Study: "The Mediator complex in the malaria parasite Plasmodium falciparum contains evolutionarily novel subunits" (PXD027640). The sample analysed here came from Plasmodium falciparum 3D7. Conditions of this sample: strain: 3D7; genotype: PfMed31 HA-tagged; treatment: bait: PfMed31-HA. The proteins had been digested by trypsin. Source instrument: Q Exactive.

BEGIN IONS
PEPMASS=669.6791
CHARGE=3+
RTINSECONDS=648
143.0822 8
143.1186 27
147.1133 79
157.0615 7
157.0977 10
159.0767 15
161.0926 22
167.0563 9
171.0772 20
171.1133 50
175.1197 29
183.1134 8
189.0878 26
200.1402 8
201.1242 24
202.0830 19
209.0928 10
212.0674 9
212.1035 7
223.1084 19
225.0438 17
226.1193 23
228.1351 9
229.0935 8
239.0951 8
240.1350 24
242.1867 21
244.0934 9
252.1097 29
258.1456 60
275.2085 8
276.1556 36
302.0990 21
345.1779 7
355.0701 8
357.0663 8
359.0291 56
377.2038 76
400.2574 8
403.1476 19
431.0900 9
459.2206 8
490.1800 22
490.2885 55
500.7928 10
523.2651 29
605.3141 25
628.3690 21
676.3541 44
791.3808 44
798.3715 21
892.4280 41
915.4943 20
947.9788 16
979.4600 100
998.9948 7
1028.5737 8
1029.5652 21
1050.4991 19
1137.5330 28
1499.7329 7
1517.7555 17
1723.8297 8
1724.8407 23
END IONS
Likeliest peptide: IGLKTDKNSASTDADITEK
ID confidence: firm, 99%
PTMs: none | Chemical formula: C83H143N23O34 | Share of listed intensity explained: 65% | Bonds covered: 15 of 18 | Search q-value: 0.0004 | Protein: 60S ribosomal protein L3 (PF3D7_1027800, Q8IJC6) | Residues: 282-300 | Precursor neutral mass: 2006.015 Da | Order taken from the database: I1-G2, T5-D6, K7-N8
Marked peaks: y1 147.1133 | y2 276.1556 | y3 377.2038 | y4 490.2885 | y5 605.3141 | y6 676.3541 | y7 791.3808 | y8 892.4280 | y9 979.4600 | y10 1050.4991 | y11 1137.5330 | y15++ 798.3715 | y16 1723.8297 | b2 171.1133 | b6 628.3690 | b10 1028.5737 | b15 1517.7555 | y2-H2O 258.1456 | b15-H2O 1499.7329 | a2 143.1186 | int. SA 159.0767 | int. ST-CO 161.0926 | int. ST-H2O 171.0772 | int. ST 189.0878 | int. NS 202.0830 | int. LK 242.1867 | int. DAD 302.0990 | int. KTD 345.1779 | int. GLKT 400.2574 | int. TDAD 403.1476 | int. TDKN 459.2206